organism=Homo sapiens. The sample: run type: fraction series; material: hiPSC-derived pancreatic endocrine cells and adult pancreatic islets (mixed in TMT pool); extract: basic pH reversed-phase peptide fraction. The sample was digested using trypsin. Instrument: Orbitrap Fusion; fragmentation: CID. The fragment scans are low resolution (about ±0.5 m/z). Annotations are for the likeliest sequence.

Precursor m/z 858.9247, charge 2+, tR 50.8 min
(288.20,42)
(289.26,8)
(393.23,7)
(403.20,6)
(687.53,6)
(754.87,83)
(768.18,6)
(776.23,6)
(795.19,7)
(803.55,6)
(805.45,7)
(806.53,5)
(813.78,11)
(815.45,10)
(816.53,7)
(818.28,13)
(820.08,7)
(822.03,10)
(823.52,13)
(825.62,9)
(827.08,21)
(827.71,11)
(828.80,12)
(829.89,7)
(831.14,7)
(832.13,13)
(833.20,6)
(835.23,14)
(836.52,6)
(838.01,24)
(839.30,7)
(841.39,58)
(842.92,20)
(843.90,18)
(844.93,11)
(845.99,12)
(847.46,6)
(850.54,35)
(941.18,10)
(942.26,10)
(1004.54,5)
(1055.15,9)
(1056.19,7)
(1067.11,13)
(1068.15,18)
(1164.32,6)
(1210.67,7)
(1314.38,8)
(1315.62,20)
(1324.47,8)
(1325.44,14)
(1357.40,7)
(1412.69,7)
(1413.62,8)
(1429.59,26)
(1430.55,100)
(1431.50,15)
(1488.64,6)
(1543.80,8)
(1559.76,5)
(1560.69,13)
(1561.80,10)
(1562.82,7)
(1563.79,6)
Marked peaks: y2 (288.20), y3 (403.20), y7 (776.23), y12 (1324.47), b1 (393.23), b11 (1429.59), b11-NH3 (1412.69)
Peptide call: (tmt)-YSSFQVNGSDDIR, 98%
Modifications: a TMT 6/10/11-plex tag on the N-terminus
Calculated mass: 1715.8318 Da
Error: +1.8 ppm
Backbone bonds with an ion: 4 of 12
Organism: Homo sapiens
Observed mass: 1715.835 Da